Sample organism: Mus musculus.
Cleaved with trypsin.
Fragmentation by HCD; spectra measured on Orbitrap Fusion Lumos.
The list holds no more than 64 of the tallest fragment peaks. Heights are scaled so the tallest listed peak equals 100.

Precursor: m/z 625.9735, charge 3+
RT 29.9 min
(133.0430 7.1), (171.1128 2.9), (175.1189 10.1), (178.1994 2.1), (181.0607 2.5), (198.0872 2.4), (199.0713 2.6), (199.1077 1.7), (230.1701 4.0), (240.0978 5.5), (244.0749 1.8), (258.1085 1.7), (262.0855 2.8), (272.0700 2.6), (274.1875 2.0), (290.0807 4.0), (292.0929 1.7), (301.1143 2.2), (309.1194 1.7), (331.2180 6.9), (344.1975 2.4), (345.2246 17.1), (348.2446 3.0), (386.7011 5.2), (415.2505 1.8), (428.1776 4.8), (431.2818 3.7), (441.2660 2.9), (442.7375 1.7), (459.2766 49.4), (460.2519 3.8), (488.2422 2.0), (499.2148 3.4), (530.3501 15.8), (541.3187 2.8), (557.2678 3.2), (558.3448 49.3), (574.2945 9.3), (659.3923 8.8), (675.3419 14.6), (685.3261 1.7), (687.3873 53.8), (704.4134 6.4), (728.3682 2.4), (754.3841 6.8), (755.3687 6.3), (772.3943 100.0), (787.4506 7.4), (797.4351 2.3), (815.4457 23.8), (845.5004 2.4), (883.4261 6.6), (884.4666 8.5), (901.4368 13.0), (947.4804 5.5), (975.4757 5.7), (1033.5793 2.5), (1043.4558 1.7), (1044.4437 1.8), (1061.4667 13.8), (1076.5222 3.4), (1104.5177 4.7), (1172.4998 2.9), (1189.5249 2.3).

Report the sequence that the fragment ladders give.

The 3+ precursor at m/z 625.9735 corresponds to a neutral mass of 1874.899 Da.

y-ion series, C-terminus onward, starting at 19.018 (water plus a proton):
y1 175.1189: +156.1011 = R
y2 274.1875: +99.0686 = V
y3 345.2246: +71.0371 = A
y4 460.2519: +115.0273 = D
y5 574.2945: +114.0426 = N
y6 675.3419: +101.0474 = T
y7 772.3943: +97.0524 = P
y8 901.4368: +129.0425 = E
y9 1061.4667: +160.0299 = C(+57.02)
y10 1189.5249: +128.0582 = Q
Subtract the last y ion from the whole peptide (MH+): 686.38 = a gap (residues unknown)

Series: b; read from: N-terminus; start: a proton (1.007):
b1 331.2180: +330.2107 = T with the terminal +229.16
b2 459.2766: +128.0586 = Q
b3 558.3448: +99.0682 = V
b4 687.3873: +129.0425 = E
b5 815.4457: +128.0584 = Q
b6 975.4757: +160.0300 = C(+57.02)
b7 1104.5177: +129.0420 = E

This spectrum was matched to [TMT6plex]-TQVEQC[Carbamidomethyl]EPTNDAVR, which has a computed mass of 1874.900 Da.

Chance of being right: 0.99
Identified fragments: immonium C(cam) at 133.04, internal AV at 171.11, y1 at 175.12, internal PT at 199.11, whole tag at 230.17, internal EQ-H2O at 240.10, internal EQ at 258.11, internal C[Carbamidomethyl]E-CO at 262.09, internal C[Carbamidomethyl]E-H2O at 272.07, y2 at 274.19, internal C[Carbamidomethyl]E at 290.08, internal NDA at 301.11, b1 at 331.22, y3 at 345.22, y7^2 at 386.70, internal PTND at 428.18, a2 at 431.28, b2-H2O at 441.27, b2 at 459.28, y4 at 460.25, internal PTNDA at 499.21, a3 at 530.35, b3-NH3 at 541.32, y5-NH3 at 557.27, b3 at 558.34, y5 at 574.29, a4 at 659.39, y6 at 675.34, b4 at 687.39, y7-H2O at 754.38, y7-NH3 at 755.37, y7 at 772.39, a5 at 787.45, b5-H2O at 797.44, b5 at 815.45, y8-H2O at 883.43, y8 at 901.44, a6 at 947.48, b6 at 975.48, y9-H2O at 1043.46, y9-NH3 at 1044.44, y9 at 1061.47, a7 at 1076.52, b7 at 1104.52, y10-NH3 at 1172.50, y10 at 1189.52